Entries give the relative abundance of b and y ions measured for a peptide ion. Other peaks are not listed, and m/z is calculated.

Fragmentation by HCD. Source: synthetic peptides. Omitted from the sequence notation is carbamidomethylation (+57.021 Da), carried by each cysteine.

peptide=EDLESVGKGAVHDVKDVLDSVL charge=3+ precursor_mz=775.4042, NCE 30
132.102 84.3 y(1)
231.170 72.9 y(2)
245.077 100.0 b(2)
358.161 58.6 b(3)
487.203 24.3 b(4)
574.235 14.3 b(5)
669.320 24.3 b(13) 2+
718.854 18.6 b(14) 2+
826.454 27.1 y(16) 2+
840.415 45.7 b(16) 2+
889.950 57.1 b(17) 2+
919.505 25.7 y(18) 2+
946.492 37.1 b(18) 2+
984.026 18.6 y(19) 2+
986.479 24.3 b(10)
1004.005 38.6 b(19) 2+
1047.521 84.3 b(20) 2+
1085.547 34.3 b(11)
1097.055 20.0 b(21) 2+
1337.633 12.9 b(13)
1436.702 10.0 b(14)

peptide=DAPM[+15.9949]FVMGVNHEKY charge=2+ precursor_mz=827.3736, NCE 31
182.081 2.0 y(1)
187.071 5.0 b(2)
284.124 9.0 b(3)
310.176 24.0 y(2)
431.159 10.0 b(4)
439.219 9.0 y(3)
489.229 2.0 y(8) 2+
538.763 1.0 y(9) 2+
576.278 18.0 y(4)
578.228 11.0 b(5)
612.298 6.0 y(10) 2+
677.296 8.0 b(6)
685.815 7.0 y(11) 2+
690.321 21.0 y(5)
734.342 100.0 y(12) 2+
769.860 2.0 y(13) 2+
789.389 5.0 y(6)
808.337 2.0 b(7)
846.410 41.0 y(7)
865.358 1.0 b(8)
977.451 58.0 y(8)
1076.519 31.0 y(9)
1223.588 37.0 y(10)
1370.623 6.0 y(11)
1467.676 2.0 y(12)

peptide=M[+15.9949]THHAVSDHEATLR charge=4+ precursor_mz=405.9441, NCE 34
175.119 54.3 y(1)
193.578 3.7 b(3) 2+
195.129 2.5 y(3) 2+
262.108 3.7 b(4) 2+
288.203 14.8 y(2)
297.626 4.9 b(5) 2+
299.129 3.7 b(8) 3+
310.154 2.5 y(8) 3+
344.815 3.7 b(9) 3+
363.698 58.0 y(6) 2+
386.149 17.3 b(3)
389.251 42.0 y(3)
412.542 13.6 y(11) 3+
421.212 27.1 y(7) 2+
448.190 9.9 b(8) 2+
458.229 21.0 y(12) 3+
460.288 96.3 y(4)
464.728 61.7 y(8) 2+
491.911 4.9 y(13) 3+
514.262 17.3 y(9) 2+
523.208 6.2 b(4)
549.781 11.1 y(10) 2+
589.330 100.0 y(5)
594.245 2.5 b(5)
618.310 12.3 y(11) 2+
726.389 16.1 y(6)
841.416 7.4 y(7)
895.373 2.5 b(8)
928.448 12.3 y(8)
1027.517 3.7 y(9)

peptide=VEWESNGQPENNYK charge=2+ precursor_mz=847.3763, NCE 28
147.113 6.0 y(1)
229.118 18.0 b(2)
310.176 6.0 y(2)
415.198 12.0 b(3)
424.219 8.0 y(3)
538.262 11.0 y(4)
544.240 7.0 b(4)
631.272 2.0 b(5)
667.305 3.0 y(5)
733.321 8.0 y(12) 2+
745.315 2.0 b(6)
764.357 100.0 y(6)
802.337 4.0 b(7)
892.416 3.0 y(7)
930.395 5.0 b(8)
949.437 20.0 y(8)
1063.480 13.0 y(9)
1150.512 32.0 y(10)
1279.555 14.0 y(11)
1465.634 6.0 y(12)

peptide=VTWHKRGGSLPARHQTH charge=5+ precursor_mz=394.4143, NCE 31
129.066 7.0 y(2) 2+
156.077 100.0 y(1)
201.123 4.0 b(2)
257.124 10.0 y(2)
261.625 1.0 y(4) 2+
282.816 12.0 y(7) 3+
337.182 1.0 b(9) 3+
339.675 2.0 y(5) 2+
375.194 12.0 y(6) 2+
423.720 37.0 y(7) 2+
433.243 2.0 b(7) 2+
439.569 2.0 y(12) 3+
461.754 5.0 b(8) 2+
482.268 20.0 y(13) 3+
482.941 8.0 b(13) 3+
505.270 7.0 b(9) 2+
527.954 38.0 y(14) 3+
528.627 16.0 b(14) 3+
561.812 2.0 b(10) 2+
589.980 4.0 y(15) 3+
645.857 2.0 b(12) 2+
722.898 3.0 y(13) 2+
749.380 2.0 y(6)
846.433 2.0 y(7)

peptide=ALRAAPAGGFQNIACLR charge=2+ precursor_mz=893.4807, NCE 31
175.119 67.0 y(1)
341.230 39.0 b(3)
412.267 7.0 b(4)
448.234 6.0 y(3)
483.304 44.0 b(5)
519.271 11.0 y(4)
577.807 12.0 b(12) 2+
632.355 7.0 y(5)
651.394 9.0 b(7)
652.332 27.0 y(12) 2+
708.415 8.0 b(8)
765.437 7.0 b(9)
874.456 13.0 y(7)
912.505 9.0 b(10)
1040.564 10.0 b(11)
1135.568 10.0 y(10)
1154.607 7.0 b(12)
1267.691 10.0 b(13)
1303.658 100.0 y(12)
1374.695 20.0 y(13)
1445.732 23.0 y(14)
1611.842 9.0 b(16)

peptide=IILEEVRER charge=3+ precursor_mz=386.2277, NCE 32
175.119 11.0 y(1)
227.175 7.0 b(2)
280.169 16.0 y(4) 2+
304.162 3.0 y(2)
344.690 11.0 y(5) 2+
409.212 11.0 y(6) 2+
465.754 100.0 y(7) 2+
522.296 42.0 y(8) 2+
559.331 2.0 y(4)
688.374 3.0 y(5)
817.416 4.0 y(6)
930.500 1.0 y(7)

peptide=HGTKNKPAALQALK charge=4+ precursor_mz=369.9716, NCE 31
147.113 61.0 y(1)
166.121 1.0 y(3) 2+
195.088 32.0 b(2)
212.619 1.0 b(4) 2+
230.150 2.0 y(4) 2+
260.197 30.0 y(2)
269.640 1.0 b(5) 2+
286.692 2.0 y(5) 2+
331.234 40.0 y(3)
333.688 9.0 b(6) 2+
340.198 2.0 b(10) 3+
382.214 6.0 b(7) 2+
382.884 1.0 b(11) 3+
417.733 13.0 b(8) 2+
424.230 4.0 b(4)
453.251 100.0 b(9) 2+
459.293 26.0 y(4)
509.793 27.0 b(10) 2+
538.273 4.0 b(5)
572.377 7.0 y(5)
573.823 2.0 b(11) 2+
643.414 2.0 y(6)
666.368 9.0 b(6)
834.458 1.0 b(8)

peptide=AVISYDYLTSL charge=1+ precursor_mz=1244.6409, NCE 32
171.113 63.0 b(2)
219.134 12.0 y(2)
284.197 82.0 b(3)
320.182 23.0 y(3)
371.229 62.0 b(4)
534.292 12.0 b(5)
649.319 100.0 b(6)
812.383 84.0 b(7)
925.467 25.0 b(8)